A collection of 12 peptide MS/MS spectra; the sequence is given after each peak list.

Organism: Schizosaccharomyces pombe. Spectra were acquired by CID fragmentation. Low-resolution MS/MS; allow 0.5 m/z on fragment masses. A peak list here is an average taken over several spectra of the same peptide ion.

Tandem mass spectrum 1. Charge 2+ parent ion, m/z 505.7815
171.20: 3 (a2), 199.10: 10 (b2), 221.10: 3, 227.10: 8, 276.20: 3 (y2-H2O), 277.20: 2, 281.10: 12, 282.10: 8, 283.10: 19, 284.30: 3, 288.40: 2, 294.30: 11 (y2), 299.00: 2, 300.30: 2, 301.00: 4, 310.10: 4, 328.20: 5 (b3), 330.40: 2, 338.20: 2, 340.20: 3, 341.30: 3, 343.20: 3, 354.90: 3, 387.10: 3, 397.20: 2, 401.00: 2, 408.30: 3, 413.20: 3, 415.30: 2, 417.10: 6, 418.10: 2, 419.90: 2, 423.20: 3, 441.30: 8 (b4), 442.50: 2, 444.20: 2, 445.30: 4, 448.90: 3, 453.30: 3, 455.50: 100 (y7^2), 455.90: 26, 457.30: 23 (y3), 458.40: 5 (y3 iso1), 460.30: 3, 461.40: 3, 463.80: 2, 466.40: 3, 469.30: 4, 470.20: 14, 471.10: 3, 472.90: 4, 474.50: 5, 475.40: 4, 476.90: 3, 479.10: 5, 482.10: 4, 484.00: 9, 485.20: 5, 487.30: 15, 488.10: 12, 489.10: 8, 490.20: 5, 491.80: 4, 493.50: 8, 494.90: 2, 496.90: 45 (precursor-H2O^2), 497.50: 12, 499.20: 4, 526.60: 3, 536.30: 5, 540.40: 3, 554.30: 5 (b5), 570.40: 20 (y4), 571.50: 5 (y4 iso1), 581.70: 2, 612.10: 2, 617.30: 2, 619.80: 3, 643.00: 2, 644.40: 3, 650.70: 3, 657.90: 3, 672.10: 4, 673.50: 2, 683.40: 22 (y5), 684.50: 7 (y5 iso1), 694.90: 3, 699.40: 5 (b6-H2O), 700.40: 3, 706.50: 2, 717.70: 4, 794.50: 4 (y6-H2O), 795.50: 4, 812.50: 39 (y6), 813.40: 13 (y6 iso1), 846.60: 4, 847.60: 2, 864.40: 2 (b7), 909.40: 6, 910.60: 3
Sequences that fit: {"TPELLYFK": "near certain"}
Modifications: none
Molecular formula: C50H75N9O13
Explained intensity: 48%
Backbone bonds with an ion: 7 of 7

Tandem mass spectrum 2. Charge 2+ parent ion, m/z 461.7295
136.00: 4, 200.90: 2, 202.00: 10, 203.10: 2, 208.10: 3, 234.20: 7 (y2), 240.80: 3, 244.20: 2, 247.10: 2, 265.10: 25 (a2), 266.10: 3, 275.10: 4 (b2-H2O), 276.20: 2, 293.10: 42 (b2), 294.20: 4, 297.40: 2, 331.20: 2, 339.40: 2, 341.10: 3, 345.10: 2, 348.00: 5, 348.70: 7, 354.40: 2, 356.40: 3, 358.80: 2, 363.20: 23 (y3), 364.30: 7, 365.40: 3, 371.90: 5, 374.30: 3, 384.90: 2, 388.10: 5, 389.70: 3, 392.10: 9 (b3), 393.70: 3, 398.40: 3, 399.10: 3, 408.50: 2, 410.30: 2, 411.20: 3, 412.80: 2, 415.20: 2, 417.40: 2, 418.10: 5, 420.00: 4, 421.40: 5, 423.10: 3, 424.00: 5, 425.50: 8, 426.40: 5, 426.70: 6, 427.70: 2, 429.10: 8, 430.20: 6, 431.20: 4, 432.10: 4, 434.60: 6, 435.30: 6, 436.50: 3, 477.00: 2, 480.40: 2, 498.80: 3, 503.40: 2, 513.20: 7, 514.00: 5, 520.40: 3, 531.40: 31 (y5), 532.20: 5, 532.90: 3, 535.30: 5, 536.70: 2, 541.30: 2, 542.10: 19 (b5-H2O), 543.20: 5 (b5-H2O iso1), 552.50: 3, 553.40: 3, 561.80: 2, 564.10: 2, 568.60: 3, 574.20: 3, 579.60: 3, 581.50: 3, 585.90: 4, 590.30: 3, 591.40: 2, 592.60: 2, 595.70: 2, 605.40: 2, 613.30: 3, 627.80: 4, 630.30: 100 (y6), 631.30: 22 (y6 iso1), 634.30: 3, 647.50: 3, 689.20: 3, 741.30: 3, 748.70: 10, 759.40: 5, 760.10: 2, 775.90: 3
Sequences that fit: {"YEVAPESK": "very likely"}
Modifications: none
Molecular formula: C41H63N9O15
Explained intensity: 48%
Backbone bonds with an ion: 4 of 7

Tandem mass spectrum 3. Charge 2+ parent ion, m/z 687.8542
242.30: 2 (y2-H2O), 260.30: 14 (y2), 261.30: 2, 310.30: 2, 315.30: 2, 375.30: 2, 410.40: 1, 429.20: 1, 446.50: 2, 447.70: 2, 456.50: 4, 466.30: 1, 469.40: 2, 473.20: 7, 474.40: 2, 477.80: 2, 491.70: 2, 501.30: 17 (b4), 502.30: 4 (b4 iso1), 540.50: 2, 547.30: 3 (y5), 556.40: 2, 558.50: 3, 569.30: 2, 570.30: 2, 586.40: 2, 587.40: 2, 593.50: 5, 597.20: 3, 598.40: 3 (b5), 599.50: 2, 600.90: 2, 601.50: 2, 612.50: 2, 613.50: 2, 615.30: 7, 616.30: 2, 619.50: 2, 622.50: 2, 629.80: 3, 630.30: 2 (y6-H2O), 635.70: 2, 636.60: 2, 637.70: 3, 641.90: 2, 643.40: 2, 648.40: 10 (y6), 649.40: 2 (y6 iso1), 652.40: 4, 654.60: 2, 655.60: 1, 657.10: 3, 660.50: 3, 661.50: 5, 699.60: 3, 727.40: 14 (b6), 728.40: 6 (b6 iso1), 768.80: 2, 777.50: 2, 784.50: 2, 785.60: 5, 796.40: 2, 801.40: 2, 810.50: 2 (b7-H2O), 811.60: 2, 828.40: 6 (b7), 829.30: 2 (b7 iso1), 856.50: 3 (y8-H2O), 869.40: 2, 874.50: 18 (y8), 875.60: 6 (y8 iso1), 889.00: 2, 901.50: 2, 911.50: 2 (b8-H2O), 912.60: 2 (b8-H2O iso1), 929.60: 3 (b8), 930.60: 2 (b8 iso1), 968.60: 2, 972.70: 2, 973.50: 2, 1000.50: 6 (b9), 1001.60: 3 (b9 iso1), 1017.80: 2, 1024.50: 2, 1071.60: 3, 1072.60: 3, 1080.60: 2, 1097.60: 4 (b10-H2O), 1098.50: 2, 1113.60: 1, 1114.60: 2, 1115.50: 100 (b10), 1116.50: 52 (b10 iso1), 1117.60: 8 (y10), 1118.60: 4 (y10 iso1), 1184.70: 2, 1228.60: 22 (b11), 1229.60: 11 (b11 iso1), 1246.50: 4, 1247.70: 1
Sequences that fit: {"TRGWPETTADLK": "near certain"}
Modifications: none
Molecular formula: C60H95N17O20
Explained intensity: 67%
Backbone bonds with an ion: 9 of 11

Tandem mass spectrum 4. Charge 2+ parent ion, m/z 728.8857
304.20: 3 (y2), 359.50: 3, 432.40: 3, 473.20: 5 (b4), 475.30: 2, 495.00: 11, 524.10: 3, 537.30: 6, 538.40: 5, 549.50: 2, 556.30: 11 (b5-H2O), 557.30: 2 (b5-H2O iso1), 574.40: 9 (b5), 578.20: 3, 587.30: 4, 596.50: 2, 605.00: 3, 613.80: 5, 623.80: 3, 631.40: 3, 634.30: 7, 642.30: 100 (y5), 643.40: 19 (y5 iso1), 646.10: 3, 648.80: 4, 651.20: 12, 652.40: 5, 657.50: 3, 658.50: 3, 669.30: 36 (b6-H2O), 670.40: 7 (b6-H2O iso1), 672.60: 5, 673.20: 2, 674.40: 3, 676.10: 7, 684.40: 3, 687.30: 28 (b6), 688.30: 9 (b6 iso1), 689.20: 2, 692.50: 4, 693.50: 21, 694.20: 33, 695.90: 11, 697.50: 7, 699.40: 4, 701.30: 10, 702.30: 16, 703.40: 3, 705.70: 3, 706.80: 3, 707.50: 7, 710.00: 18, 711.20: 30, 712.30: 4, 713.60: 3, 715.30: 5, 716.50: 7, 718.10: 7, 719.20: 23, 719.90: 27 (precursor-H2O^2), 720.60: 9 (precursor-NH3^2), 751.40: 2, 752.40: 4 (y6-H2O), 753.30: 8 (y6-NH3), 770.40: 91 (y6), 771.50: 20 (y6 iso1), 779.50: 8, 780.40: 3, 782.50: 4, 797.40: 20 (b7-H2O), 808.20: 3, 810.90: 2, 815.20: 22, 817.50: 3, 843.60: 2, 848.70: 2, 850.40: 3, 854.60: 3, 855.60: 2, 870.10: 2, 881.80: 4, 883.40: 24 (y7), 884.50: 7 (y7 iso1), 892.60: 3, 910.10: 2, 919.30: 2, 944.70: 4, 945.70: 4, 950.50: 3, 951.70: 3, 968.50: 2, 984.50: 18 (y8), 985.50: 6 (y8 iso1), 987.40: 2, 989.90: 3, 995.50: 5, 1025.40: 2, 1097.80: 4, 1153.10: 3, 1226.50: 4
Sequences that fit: {"TEELTIQPLQER": "near certain"}
Modifications: none
Molecular formula: C62H105N17O23
Explained intensity: 51%
Backbone bonds with an ion: 5 of 11

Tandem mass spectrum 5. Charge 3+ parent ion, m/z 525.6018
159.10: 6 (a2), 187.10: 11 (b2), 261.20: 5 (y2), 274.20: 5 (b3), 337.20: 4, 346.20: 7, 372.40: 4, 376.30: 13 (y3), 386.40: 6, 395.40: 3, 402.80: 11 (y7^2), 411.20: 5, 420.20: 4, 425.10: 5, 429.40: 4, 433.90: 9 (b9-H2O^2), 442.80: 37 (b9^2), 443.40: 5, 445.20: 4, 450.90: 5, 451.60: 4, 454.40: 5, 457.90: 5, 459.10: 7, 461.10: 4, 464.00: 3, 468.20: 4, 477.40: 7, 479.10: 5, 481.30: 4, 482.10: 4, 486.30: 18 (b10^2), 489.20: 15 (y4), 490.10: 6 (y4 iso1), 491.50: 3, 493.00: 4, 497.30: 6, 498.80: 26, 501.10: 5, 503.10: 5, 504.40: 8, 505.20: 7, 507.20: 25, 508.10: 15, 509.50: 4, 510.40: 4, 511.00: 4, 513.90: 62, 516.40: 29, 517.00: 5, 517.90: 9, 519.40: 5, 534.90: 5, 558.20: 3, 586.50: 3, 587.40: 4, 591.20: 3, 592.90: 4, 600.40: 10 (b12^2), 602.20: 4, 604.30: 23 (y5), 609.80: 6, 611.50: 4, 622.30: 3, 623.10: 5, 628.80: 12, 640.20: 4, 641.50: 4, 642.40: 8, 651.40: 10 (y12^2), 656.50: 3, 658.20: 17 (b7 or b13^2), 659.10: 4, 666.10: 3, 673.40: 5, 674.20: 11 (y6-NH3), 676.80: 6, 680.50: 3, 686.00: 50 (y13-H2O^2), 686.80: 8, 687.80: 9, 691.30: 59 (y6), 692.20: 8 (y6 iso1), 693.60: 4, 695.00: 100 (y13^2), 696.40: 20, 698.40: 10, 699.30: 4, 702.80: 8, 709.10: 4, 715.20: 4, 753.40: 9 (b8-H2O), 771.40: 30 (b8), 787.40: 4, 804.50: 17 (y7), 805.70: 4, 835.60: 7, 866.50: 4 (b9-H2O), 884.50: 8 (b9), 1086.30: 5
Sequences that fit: {"SVSPASEILSDLDNK": "near certain"}
Modifications: none
Molecular formula: C66H111N17O27
Explained intensity: 48%
Backbone bonds with an ion: 8 of 14

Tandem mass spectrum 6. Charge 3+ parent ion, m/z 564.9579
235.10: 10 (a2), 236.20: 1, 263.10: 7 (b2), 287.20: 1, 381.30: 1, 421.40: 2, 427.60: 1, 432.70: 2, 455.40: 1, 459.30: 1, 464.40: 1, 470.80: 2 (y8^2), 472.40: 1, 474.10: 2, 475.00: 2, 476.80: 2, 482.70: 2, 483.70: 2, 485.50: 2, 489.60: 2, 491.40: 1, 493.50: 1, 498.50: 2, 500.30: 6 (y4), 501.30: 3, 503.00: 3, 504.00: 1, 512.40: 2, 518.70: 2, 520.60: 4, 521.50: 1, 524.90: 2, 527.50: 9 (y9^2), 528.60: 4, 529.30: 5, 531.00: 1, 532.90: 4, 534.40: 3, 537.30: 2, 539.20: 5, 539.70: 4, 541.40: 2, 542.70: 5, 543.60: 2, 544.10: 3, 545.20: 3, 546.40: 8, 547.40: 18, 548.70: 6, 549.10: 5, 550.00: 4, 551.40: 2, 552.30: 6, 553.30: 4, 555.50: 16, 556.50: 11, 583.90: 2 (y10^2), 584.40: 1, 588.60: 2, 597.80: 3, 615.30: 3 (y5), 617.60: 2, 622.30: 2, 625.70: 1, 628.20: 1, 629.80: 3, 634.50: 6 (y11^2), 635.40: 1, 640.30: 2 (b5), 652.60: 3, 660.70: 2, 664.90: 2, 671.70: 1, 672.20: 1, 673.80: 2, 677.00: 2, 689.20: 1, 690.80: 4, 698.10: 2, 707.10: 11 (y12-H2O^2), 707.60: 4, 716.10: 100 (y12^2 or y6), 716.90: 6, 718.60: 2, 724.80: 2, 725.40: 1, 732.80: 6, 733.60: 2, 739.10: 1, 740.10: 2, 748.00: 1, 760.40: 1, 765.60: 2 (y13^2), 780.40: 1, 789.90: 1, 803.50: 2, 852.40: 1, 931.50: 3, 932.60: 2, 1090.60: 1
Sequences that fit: {"YVYTLIHSTDPLDR": "near certain"}
Modifications: none
Molecular formula: C77H117N19O24
Explained intensity: 39%
Backbone bonds with an ion: 8 of 13

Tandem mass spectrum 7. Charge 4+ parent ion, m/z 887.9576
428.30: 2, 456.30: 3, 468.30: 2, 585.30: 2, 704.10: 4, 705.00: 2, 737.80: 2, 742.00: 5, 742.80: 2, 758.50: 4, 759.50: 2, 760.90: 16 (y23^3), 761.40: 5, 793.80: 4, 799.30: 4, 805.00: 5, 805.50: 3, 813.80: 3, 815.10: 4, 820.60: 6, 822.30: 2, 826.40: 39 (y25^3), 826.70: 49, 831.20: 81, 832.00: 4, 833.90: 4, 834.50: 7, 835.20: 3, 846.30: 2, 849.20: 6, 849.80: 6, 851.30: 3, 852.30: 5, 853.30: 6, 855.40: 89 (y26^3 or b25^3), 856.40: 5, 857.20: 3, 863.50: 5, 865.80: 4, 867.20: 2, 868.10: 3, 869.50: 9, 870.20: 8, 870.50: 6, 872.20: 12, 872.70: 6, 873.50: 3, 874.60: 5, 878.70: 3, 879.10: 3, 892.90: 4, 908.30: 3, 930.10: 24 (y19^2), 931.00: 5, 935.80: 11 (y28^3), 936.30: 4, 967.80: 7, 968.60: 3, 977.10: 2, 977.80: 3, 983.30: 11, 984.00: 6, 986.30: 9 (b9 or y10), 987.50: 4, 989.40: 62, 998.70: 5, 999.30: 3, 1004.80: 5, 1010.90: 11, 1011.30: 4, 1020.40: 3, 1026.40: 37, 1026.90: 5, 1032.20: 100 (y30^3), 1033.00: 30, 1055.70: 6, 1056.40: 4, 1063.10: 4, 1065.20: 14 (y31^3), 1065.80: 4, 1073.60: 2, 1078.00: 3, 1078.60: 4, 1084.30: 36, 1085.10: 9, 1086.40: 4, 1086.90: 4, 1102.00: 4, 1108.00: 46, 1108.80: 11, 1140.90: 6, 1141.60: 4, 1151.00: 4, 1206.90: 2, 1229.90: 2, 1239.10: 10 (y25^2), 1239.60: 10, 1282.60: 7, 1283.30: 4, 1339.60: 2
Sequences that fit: {"VEAGVEC(+57.02)QLSPVGLNHSAALM(+15.99)TGPKPEGLTSVGVK": "near certain"}
Modifications: carbamidomethylation on C7 and oxidation on M21
Molecular formula: C152H254N42O51S2
Explained intensity: 30%
Backbone bonds with an ion: 6 of 34

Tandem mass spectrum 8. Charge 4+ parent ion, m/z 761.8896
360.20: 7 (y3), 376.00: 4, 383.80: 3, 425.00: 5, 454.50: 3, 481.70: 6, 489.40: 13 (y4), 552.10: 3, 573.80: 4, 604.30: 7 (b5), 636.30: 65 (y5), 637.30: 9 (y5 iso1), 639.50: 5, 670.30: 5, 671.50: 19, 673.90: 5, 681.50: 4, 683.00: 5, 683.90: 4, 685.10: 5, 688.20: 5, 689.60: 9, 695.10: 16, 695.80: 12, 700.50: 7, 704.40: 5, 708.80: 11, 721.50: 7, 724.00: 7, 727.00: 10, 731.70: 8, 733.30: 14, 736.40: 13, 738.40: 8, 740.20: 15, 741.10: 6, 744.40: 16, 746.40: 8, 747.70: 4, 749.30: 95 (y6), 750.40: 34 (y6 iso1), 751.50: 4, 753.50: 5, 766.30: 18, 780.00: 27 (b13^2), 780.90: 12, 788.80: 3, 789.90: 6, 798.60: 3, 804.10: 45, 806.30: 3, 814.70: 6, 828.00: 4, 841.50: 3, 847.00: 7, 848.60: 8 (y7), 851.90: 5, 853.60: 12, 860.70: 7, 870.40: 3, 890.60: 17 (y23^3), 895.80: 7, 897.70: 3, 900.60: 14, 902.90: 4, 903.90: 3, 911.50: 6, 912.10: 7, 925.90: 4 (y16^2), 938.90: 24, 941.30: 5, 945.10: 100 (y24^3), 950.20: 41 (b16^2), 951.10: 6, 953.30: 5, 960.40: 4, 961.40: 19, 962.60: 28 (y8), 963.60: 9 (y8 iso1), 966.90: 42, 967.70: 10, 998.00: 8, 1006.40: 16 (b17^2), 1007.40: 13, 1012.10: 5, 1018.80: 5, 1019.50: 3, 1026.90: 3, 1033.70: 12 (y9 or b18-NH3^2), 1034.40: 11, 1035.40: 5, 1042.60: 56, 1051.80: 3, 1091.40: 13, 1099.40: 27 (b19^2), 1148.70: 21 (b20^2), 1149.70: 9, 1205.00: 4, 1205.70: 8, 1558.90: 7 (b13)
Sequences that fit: {"VIYVENPSYEHNIPDQIANVLFENVK": "near certain"}
Modifications: none
Molecular formula: C139H210N34O43
Explained intensity: 43%
Backbone bonds with an ion: 13 of 25

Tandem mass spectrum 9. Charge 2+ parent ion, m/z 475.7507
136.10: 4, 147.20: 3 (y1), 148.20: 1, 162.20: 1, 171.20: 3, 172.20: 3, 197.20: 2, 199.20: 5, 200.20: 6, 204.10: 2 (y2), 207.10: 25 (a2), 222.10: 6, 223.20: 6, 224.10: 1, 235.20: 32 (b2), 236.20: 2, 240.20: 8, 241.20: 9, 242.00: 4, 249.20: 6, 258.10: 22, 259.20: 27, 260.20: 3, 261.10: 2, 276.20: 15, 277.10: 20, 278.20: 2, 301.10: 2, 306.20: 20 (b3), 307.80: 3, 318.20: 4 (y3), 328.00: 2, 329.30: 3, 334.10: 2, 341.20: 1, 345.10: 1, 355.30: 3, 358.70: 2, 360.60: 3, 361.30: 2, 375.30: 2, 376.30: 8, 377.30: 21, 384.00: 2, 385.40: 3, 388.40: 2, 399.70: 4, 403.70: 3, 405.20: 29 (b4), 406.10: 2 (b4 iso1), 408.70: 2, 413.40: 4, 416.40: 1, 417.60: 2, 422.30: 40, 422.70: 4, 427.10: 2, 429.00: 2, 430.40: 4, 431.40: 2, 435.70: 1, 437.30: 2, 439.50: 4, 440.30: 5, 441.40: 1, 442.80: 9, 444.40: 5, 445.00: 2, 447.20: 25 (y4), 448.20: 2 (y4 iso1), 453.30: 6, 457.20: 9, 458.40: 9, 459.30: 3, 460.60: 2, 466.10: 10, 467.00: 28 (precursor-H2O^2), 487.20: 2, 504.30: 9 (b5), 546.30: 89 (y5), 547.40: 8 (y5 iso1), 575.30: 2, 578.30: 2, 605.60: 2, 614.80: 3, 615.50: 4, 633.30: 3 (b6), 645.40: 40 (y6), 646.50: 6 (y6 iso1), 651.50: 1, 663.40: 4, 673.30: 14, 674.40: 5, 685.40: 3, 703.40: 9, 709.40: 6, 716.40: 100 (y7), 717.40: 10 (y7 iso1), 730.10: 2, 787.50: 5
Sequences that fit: {"YAAVVENGK": "near certain"}
Modifications: none
Molecular formula: C42H67N11O14
Explained intensity: 51%
Backbone bonds with an ion: 7 of 8

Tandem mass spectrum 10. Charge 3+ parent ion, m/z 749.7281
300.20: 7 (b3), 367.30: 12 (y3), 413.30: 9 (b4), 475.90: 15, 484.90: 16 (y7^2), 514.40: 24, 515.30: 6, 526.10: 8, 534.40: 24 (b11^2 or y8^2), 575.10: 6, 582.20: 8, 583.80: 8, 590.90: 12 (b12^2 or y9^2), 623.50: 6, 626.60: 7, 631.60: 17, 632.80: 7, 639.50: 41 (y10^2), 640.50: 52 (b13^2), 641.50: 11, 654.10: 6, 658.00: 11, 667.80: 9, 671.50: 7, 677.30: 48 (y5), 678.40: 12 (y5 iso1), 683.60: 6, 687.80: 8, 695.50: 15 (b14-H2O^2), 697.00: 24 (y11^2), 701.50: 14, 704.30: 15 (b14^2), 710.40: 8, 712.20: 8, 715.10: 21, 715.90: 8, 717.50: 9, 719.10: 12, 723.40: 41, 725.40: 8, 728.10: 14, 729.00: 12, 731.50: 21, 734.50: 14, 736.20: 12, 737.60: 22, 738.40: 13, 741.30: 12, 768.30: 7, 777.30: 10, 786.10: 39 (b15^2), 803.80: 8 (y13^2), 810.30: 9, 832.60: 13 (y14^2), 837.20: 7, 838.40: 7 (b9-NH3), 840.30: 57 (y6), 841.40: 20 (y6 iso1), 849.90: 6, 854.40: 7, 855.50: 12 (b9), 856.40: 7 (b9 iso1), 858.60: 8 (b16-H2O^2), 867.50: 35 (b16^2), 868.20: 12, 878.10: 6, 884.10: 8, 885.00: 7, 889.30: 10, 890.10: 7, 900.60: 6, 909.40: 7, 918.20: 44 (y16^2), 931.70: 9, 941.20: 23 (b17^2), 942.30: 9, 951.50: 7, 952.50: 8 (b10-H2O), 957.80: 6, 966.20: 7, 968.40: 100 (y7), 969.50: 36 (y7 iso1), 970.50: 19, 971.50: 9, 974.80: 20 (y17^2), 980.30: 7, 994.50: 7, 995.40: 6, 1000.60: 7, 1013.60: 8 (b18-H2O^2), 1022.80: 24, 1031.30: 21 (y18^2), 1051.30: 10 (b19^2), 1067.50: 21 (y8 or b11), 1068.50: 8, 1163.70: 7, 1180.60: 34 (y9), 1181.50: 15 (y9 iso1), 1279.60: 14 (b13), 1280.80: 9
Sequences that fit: {"SVLIGNGLTDPLVQYYFYGK": "near certain"}
Modifications: none
Molecular formula: C107H159N23O30
Explained intensity: 56%
Backbone bonds with an ion: 14 of 19

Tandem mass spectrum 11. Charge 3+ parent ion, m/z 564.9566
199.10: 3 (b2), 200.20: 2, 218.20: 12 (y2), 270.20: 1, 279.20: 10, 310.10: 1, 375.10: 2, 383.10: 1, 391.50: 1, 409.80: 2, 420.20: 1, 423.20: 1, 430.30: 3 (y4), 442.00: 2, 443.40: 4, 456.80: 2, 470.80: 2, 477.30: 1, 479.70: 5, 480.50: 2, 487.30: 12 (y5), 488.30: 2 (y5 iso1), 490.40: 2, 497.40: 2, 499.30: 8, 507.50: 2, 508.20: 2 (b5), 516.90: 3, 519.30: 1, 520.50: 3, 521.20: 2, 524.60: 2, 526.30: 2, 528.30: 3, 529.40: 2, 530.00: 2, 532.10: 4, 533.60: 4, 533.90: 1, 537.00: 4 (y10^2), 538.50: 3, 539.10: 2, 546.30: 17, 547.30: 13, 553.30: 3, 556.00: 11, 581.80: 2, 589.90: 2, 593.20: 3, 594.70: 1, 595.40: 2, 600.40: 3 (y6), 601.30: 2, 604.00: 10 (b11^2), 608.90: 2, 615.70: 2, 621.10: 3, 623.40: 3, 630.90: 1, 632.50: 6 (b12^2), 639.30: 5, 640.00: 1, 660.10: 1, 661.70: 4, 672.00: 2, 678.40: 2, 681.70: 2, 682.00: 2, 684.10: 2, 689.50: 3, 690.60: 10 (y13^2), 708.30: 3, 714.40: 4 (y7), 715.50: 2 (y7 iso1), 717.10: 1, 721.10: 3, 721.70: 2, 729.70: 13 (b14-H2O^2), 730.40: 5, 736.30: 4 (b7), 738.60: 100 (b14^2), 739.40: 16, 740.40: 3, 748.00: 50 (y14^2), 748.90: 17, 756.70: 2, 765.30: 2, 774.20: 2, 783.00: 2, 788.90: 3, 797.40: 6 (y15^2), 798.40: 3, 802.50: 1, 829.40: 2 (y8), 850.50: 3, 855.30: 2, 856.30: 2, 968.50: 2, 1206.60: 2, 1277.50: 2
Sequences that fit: {"VVDGHLDKDNLGPDAK": "near certain"}
Modifications: none
Molecular formula: C72H117N21O26
Explained intensity: 49%
Backbone bonds with an ion: 12 of 15

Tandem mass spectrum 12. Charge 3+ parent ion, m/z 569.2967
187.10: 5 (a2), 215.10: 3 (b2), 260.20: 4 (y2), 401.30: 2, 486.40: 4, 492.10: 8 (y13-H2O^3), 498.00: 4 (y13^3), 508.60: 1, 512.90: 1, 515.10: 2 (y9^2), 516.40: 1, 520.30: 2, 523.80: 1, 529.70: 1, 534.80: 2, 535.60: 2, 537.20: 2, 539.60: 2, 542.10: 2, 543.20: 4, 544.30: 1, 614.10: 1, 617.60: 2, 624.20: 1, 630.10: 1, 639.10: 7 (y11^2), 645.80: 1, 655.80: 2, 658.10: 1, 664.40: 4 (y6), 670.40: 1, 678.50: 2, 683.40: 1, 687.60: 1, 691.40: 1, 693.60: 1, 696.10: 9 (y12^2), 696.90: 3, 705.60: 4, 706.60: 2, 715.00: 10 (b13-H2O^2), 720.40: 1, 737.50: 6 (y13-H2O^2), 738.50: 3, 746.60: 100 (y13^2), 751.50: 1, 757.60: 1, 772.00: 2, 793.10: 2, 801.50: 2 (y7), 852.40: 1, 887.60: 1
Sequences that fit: {"TLTNFTNLHSTSEIK": "near certain"}
Modifications: none
Molecular formula: C74H120N20O26
Explained intensity: 71%
Backbone bonds with an ion: 7 of 14